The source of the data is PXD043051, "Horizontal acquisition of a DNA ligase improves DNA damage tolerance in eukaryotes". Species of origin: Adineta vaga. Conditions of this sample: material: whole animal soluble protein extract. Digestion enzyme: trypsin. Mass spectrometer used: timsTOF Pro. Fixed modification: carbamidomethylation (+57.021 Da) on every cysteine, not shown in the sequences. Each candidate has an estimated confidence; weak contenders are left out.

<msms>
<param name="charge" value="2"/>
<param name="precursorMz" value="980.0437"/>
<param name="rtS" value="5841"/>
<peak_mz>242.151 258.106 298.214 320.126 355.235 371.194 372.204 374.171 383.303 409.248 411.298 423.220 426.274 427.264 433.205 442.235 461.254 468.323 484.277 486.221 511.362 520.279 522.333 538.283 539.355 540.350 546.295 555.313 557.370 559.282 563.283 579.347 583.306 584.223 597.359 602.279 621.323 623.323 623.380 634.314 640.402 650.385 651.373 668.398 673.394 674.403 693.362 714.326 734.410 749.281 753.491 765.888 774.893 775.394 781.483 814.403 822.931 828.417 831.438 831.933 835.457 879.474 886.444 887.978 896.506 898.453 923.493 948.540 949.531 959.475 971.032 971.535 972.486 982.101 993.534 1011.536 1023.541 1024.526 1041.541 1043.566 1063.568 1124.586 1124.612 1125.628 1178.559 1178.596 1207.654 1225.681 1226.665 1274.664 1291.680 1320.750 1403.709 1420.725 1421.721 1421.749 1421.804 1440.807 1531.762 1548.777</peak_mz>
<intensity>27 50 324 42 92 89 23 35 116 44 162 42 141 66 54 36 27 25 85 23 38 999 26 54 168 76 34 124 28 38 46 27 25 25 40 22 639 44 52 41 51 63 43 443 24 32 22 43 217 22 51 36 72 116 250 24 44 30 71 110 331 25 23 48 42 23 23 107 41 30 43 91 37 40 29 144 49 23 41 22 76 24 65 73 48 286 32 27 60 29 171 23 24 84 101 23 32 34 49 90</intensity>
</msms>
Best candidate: LALLQEIDDLTLTPFEK, probability 99%
PTMs: none
Elemental formula: C90H147N19O29
Calculated monoisotopic mass: 1958.0612 Da
Error: +5.9 ppm
Intensity explained: 78%
Bond coverage: 14 of 16
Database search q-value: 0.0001
Neutral mass: 1958.073 Da
Residues the ladder does not order: F15-K17
Ions assigned:
242.151  internal LQ
298.214  b(3)
355.235  internal LLQ
371.194  internal LQE
374.171  internal PFE
383.303  a(4)
411.298  b(4)
423.220  y(3)
426.274  internal ALLQ
484.277  internal LLQE
486.221  internal QEID
511.362  a(5)
520.279  y(4)
522.333  b(5)-NH3
539.355  b(5)
621.323  y(5)
640.402  a(6)
650.385  b(6)-H2O
651.373  b(6)-NH3
668.398  b(6)
734.410  y(6)
753.491  a(7)
765.888  y(13)-H2O++
774.893  y(13)++
775.394  y(13)++ iso1
781.483  b(7)
822.931  y(14)-NH3++
831.438  y(14)++
831.933  y(14)++ iso1
835.457  y(7)
879.474  b(8)-NH3
887.978  y(15)++
896.506  b(8)
923.493  y(16)++
948.540  y(8)
971.032  parent-H2O++
971.535  parent-NH3++
993.534  b(9)-H2O
1011.536  b(9)
1063.568  y(9)
1124.612  b(10)
1178.596  y(10)
1207.654  b(11)-H2O
1225.681  b(11)
1274.664  y(11)-NH3
1291.680  y(11)
1320.750  b(12)-H2O
1403.709  y(12)-NH3
1420.725  y(12)
1421.721  y(12) iso1
1421.804  b(13)-H2O
1531.762  y(13)-NH3
1548.777  y(13)